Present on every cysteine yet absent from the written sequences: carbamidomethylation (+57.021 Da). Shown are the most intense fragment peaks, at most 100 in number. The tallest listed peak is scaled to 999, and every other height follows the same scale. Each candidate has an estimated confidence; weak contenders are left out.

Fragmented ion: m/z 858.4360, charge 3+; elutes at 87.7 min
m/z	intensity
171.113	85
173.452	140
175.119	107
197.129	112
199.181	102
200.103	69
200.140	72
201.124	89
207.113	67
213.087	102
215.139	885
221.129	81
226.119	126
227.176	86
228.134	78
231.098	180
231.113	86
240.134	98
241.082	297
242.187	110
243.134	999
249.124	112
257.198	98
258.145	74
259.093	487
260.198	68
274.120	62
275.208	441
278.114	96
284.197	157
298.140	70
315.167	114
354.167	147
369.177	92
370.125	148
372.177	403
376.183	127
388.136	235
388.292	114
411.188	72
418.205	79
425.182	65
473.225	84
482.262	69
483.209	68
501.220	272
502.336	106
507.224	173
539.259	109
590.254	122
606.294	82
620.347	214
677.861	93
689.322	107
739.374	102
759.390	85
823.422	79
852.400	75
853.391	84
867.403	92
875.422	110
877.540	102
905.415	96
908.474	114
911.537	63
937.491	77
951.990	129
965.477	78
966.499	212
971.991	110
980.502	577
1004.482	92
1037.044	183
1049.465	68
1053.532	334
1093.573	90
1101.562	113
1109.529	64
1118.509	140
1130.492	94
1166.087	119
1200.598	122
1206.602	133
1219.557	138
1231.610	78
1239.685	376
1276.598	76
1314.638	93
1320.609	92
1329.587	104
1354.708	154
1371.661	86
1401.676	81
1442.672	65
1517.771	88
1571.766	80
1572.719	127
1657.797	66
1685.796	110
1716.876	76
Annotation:
ion	m/z
internal LG	171.113
internal AQ	200.103
internal NI-28	200.140
a2	215.139
internal NI	228.134
internal EE-28	231.098
internal LGS-18	240.134
internal EE-18	241.082
internal IK	242.187
b2	243.134
y2-18	257.198
internal LGS	258.145
internal EE	259.093
y2	275.208
internal YN	278.114
internal GSVA	315.167
b3-18	354.167
internal EEE-18	370.125
b3	372.177
internal EEE	388.136
y3	388.292
internal FYN	425.182
a4	473.225
b4-18	483.209
b4	501.220
y4	502.336
y10^2+	620.347
y11^2+	677.861
y12^2+	759.390
y13^2+	823.422
y15^2+	908.474
y7	911.537
y16^2+	951.990
y17-17^2+	971.991
y17^2+	980.502
y18^2+	1037.044
y19^2+	1101.562
y20^2+	1166.087
y10	1239.685
y11	1354.708
y12	1517.771
y14	1716.876
Top hit: IEEELGSVAQYN(deam)GRDVFYNIKK 99%
Calculated mass: 2572.2809 Da; Share of listed intensity explained: 59%; Bond coverage: 15 of 21; Neutral mass: 2572.286 Da; Stretches of unproven order: I1-E2, G13-D15, V16-Y18

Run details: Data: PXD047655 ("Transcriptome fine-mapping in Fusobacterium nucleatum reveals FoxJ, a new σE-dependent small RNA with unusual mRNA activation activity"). The sample analysed here came from Fusobacterium nucleatum subsp. nucleatum ATCC 23726. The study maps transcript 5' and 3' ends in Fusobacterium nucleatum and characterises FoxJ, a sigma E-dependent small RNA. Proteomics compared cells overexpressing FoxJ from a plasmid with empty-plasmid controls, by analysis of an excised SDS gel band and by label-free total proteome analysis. Sample conditions: strain: ATCC 23726; material: cells; genome: NZ_CP028109.1. Proteins were digested with trypsin. Fragmentation by HCD; spectra measured on Orbitrap Fusion.